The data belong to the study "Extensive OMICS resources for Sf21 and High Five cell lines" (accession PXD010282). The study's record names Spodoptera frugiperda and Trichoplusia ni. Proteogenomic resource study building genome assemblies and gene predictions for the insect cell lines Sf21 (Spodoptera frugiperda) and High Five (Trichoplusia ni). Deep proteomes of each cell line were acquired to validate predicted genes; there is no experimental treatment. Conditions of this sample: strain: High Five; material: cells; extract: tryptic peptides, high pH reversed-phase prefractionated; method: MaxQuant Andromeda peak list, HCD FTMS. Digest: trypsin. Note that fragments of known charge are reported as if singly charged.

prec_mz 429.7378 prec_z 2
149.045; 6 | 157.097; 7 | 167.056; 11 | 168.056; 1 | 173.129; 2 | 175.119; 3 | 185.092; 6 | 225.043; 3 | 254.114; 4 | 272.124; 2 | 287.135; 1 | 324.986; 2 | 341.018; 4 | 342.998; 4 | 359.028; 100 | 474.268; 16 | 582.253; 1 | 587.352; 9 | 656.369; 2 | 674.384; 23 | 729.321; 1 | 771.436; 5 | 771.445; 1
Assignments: 175.119 (y1); 474.268 (y4); 587.352 (y5); 674.384 (y6); 771.436 (y7); 185.092 (b2); 272.124 (b3); 287.135 (y2-17); 656.369 (y6-18); 254.114 (b3-18); 157.097 (a2)
Rank 1: SPSIGIER (almost certain, 99%)
Explained intensity: 36%; Backbone bonds with an ion: 5 of 7; Order taken from the database: G5-E7